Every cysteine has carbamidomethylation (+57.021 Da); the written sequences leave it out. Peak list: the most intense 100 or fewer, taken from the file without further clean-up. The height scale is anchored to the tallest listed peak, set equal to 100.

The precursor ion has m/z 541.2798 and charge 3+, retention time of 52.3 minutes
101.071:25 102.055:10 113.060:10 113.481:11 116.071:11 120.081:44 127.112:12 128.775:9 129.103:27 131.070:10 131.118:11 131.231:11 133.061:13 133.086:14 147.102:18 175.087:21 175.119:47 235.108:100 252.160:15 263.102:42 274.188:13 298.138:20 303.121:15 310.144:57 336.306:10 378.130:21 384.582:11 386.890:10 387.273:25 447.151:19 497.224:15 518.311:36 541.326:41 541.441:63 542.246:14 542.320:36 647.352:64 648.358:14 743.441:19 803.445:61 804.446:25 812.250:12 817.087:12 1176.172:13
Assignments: 101.071: immonium Q; 102.055: immonium E; 120.081: immonium F; 175.119: y1; 235.108: a2; 263.102: b2; 274.188: y2; 378.130: b3; 387.273: y3; 447.151: b4-H2O; 518.311: y4; 647.352: y5; 648.358: y5 isotope; 803.445: y7; 804.446: y7 isotope
Leading candidate: DFDSLLQGVEMIVR (0.99)
Calculated mass: 1620.8181 Da
Measured neutral mass: 1620.818 Da

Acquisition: Digested with trypsin. Acquisition details: instrument Q Exactive HF, fragmentation HCD.